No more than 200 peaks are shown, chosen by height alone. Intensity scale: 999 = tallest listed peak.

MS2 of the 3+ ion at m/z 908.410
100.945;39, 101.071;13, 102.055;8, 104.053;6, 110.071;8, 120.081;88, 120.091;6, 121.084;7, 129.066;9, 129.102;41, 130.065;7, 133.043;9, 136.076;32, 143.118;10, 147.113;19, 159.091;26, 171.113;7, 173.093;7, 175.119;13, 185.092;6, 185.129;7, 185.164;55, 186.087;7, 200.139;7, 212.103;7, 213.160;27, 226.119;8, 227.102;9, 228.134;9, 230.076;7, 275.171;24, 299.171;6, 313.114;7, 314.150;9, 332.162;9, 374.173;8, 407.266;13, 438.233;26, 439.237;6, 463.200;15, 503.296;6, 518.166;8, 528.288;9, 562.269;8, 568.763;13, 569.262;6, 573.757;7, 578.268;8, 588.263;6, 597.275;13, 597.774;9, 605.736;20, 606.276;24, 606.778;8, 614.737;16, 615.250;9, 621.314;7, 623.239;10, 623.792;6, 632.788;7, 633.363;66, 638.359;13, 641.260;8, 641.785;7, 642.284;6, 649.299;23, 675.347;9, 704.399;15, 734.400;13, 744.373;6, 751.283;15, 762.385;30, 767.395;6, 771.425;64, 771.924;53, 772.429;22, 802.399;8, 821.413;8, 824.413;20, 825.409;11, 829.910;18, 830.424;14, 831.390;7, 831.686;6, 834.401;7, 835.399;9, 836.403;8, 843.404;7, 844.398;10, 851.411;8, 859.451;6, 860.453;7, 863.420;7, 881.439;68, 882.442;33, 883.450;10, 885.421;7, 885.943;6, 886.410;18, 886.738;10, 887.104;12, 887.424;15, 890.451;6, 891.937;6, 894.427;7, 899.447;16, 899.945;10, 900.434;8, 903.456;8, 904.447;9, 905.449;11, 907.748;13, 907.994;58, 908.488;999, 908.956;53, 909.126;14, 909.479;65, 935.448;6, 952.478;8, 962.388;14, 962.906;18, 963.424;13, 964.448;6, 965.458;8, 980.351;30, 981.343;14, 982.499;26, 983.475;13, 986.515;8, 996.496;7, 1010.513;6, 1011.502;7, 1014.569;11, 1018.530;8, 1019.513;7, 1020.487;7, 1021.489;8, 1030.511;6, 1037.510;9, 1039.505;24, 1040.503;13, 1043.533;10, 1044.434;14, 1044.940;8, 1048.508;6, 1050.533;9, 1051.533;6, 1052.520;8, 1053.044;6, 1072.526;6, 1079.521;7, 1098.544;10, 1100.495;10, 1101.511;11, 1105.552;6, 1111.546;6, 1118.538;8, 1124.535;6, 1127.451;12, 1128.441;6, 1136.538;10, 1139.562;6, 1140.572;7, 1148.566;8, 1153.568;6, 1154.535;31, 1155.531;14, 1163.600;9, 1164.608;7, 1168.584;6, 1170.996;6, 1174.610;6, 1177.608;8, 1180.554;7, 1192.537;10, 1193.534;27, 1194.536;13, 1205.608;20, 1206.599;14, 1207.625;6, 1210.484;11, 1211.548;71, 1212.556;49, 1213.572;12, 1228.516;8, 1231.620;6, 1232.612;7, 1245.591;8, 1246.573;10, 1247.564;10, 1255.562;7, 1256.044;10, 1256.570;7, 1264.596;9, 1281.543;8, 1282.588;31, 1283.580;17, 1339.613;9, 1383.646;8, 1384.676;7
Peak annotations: 120.08 -> F immonium, 1211.55 -> y13, 881.44 -> y9, 185.16 -> a2, 1212.56 -> y13 isotope, 129.10 -> y1-18, 882.44 -> y9 isotope, 136.08 -> Y immonium, 1154.54 -> y12, 1282.59 -> y14, 213.16 -> b2, 1193.53 -> y13-18, 438.23 -> y4, 982.50 -> y10, 606.28 -> y13^2+, 1039.51 -> y11, 275.17 -> y3, 824.41 -> y8, 147.11 -> y1, 1283.58 -> y14 isotope, 463.20 -> PSFM internal, 1155.53 -> y12 isotope, 963.42 -> b8, 1040.50 -> y11 isotope, 1194.54 -> y13-18 isotope, 101.07 -> Q immonium, 638.36 -> y6, 597.28 -> y13-18^2+, 568.76 -> y12-18^2+, 1136.54 -> y12-18, 883.45 -> y9 2nd isotope, 332.16 -> PSF internal, 133.04 -> C(cam) immonium, 1264.60 -> y14-18, 314.15 -> PSF-18 internal, 597.77 -> y13-18^2+ isotope, 129.07 -> AG internal, 675.35 -> b6, 835.40 -> b7, 1021.49 -> y11-18, 1383.65 -> y15, 606.78 -> y13^2+ isotope, 102.06 -> E immonium, 965.46 -> y10-17, 836.40 -> b7 isotope, 173.09 -> TA internal, 121.08 -> F immonium isotope, 863.42 -> y9-18, 230.08 -> GGD internal, 200.14 -> y2-18, 632.79 -> y14-18^2+, 186.09 -> QG internal, 621.31 -> y6-17, 439.24 -> y4 isotope, 935.45 -> a8, 104.05 -> M immonium, 569.26 -> y12-18^2+ isotope, 185.09 -> PS internal, 767.40 -> y7
First choice: VIPSFMC(+57.02)QGGDFTAGN(+0.98)GTGGESIYGAK isolated at M+1
Chance of being right: 0.90
Alternatives: nothing close
Formula: C117H176N30O41S2
Calculated mass: 2721.2051 Da
Explained intensity: 29%
Observed mass: 2722.208 Da (M+1 peak)

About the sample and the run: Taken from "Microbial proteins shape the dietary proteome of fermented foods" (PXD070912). Conditions of this sample: material: tempeh; extract: SDS lysate, S-Trap tryptic peptides. Protein cleavage by trypsin. Spectra were recorded on Orbitrap Exploris 480 using HCD fragmentation.